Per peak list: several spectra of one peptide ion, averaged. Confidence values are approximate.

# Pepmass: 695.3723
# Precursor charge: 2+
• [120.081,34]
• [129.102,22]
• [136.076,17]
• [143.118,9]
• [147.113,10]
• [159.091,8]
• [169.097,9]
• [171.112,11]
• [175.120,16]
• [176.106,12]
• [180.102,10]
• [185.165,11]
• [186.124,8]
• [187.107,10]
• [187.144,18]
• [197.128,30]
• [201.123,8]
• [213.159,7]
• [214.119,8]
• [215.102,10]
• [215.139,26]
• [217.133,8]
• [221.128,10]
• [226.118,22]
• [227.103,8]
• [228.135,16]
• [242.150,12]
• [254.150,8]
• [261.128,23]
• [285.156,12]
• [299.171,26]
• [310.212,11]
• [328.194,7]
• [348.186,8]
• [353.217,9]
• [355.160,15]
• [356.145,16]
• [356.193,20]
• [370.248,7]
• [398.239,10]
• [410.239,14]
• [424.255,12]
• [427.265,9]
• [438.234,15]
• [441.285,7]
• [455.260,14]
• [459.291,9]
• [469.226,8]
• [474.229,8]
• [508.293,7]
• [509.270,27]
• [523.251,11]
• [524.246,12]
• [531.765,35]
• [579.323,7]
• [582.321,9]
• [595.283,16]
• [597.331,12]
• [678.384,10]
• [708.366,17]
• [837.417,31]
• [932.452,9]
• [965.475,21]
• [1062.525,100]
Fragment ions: 175.120 = y(1) +R, 524.246 = y(4) +YGE, 595.283 = y(5) +A, 708.366 = y(6) +L, 837.417 = y(7) +E, 965.475 = y(8) +Q, 1062.525 = y(9) +P, 531.765 = y(9)^2, 215.139 = b(2) +LT, 474.229 = y(8)-18^2, 523.251 = y(9)-17^2, 197.128 = b(2)-18, 310.212 = b(3)-18, 187.144 = a(2), 348.186 = int LAY, 355.160 = int PQE, 136.076 = immonium Y
First choice: LTIPQELAYGER
Confidence: 0.99
Lower-ranked matches: none
Formula: C62H100N16O20 | Share of listed intensity explained: 41% | Residues whose order the peaks leave open: L1-T2, Y9-E11

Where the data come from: Sample source (organism): Escherichia coli. MS/MS fragmentation: HCD.